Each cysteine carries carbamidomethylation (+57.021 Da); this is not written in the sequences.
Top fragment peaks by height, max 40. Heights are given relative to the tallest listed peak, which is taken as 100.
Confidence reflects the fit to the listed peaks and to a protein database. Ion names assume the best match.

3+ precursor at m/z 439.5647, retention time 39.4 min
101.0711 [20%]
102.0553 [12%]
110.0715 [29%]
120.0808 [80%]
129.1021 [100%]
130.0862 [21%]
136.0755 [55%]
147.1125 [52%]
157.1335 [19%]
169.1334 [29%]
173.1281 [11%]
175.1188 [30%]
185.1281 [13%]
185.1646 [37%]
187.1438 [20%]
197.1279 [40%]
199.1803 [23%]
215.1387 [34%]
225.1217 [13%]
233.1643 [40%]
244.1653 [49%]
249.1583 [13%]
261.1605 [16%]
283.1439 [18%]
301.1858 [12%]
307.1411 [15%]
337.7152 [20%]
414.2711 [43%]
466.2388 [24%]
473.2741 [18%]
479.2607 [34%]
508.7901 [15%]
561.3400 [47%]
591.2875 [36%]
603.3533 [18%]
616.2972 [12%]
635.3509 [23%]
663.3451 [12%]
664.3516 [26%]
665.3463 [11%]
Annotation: 102.06: imm(E), 129.10: y1-H2O, 130.09: y1-NH3, 147.11: y1, 473.27: y8 2+, 508.79: y9 2+
Peptide call: NDAAAELDRITK (high)
Elemental formula: C54H93N17O21 | Calculated monoisotopic mass: 1315.6732 Da | Share of listed intensity explained: 19% | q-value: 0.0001 | Observed mass: 1315.672 Da | Order taken from the database: N1-A3, A5-T11

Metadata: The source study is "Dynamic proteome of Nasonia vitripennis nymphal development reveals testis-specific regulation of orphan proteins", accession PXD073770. Species of origin: Nasonia vitripennis. The protein sample was treated with trypsin for digestion. Instrument = Q Exactive HF.